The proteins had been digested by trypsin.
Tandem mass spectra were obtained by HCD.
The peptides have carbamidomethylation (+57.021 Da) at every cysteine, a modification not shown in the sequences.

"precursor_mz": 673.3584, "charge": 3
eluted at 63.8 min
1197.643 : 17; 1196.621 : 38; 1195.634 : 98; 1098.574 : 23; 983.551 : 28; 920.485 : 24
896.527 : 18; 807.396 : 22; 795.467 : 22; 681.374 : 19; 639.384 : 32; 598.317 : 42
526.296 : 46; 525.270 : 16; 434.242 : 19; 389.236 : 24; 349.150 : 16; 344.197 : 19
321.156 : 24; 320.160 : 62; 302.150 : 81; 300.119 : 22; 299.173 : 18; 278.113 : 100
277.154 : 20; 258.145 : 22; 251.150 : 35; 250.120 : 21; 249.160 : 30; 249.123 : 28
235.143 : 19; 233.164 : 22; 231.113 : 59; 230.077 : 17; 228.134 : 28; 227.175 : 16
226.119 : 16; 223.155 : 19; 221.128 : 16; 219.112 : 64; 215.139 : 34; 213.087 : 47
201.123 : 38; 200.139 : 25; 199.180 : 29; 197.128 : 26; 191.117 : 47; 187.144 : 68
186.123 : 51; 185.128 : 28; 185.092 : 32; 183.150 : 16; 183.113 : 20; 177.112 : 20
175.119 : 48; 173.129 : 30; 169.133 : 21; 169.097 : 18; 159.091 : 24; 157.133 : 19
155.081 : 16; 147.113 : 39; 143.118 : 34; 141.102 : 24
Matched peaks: 147.113 = y1; 389.236 = y3; 526.296 = y4; 639.384 = y5; 795.467 = y7; 896.527 = y8; 983.551 = y9; 1098.574 = y10; 1195.634 = y11; 598.317 = y11++; 278.113 = b3; 920.485 = b9; 258.145 = y2-H2O; 250.120 = a3; 300.119 = int PDS; 302.150 = int AFT-H2O; 320.160 = int AFT
Plausible peptides:
1. GGYLAFTLPDSTGVLHLEK	99%
Formula: C93H144N22O28
Residues the ladder does not order: G1-Y3, L4-L8, G13-V14, L17-E18